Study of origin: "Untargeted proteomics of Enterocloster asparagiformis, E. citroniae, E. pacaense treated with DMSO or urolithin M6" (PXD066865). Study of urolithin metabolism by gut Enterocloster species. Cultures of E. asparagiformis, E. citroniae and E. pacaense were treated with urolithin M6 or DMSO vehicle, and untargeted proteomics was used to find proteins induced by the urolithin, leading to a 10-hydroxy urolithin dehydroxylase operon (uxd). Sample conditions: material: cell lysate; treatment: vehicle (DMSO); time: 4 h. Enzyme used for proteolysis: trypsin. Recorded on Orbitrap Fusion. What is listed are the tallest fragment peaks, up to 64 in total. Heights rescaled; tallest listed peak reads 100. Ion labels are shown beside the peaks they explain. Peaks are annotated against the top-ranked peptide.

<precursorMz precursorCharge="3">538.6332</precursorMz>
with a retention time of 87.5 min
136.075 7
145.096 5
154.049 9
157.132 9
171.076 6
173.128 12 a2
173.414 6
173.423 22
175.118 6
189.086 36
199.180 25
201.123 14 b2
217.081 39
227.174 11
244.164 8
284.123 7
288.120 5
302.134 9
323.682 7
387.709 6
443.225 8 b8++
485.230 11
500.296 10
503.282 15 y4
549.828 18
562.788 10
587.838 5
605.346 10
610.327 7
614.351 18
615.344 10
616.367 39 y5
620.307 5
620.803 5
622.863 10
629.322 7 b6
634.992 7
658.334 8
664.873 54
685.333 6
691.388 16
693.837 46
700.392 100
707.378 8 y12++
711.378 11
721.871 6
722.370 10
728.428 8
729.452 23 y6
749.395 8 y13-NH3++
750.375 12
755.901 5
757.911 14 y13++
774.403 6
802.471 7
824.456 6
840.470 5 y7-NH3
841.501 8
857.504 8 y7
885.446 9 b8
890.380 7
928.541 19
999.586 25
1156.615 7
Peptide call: VTKDNAQQILDQLK [near certain]
Monoisotopic mass: 1612.8784 Da | Precursor error: -0.4 ppm | Share of listed intensity explained: 19% | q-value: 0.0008 | Protein match: D-galactose/methyl-galactoside binding periplasmic protein MglB (ABID13_000051, A0A3E2VFC3) | Protein positions: 362-375 | Neutral mass: 1612.878 Da